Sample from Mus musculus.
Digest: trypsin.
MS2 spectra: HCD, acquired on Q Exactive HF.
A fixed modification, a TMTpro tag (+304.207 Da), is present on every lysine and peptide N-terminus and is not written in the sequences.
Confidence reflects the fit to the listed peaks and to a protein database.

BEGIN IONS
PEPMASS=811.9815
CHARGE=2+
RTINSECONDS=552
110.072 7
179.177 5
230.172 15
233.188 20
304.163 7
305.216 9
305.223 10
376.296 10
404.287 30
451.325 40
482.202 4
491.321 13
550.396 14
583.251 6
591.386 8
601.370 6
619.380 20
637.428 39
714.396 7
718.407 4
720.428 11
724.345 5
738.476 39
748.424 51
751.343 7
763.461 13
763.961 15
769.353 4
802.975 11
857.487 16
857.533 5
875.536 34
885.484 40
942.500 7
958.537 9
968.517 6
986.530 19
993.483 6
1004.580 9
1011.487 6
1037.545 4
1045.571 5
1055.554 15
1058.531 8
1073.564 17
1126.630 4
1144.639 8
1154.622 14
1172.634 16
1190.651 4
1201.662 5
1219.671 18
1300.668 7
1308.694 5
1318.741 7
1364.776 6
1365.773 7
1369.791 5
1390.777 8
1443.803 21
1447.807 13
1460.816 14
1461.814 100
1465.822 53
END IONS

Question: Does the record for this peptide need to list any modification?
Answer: Negative.

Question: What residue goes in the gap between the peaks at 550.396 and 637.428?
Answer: The interval measures 87.032 and matches serine (S), residue mass 87.032.

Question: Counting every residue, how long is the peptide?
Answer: Residues: 9.

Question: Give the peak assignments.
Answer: 451.33 y1, 550.40 y2, 637.43 y3, 738.48 y4, 875.54 y5, 1004.58 y6, 1219.67 y8, 404.29 b1, 491.32 b2, 619.38 b3, 748.42 b4, 885.48 b5, 986.53 b6, 1073.56 b7, 1172.63 b8, 857.53 y5-H2O, 1201.66 y8-H2O, 601.37 b3-H2O, 968.52 b6-H2O, 1055.55 b7-H2O, 1154.62 b8-H2O, 376.30 a1, 591.39 a3, 720.43 a4, 857.49 a5, 958.54 a6, 1045.57 a7, 1144.64 a8, 802.98 precursor-H2O++, 482.20 internal SQEH, 110.07 H immonium, 305.22 cleaved tag

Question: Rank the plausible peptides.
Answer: VSQEHTSVK (confident, 99%)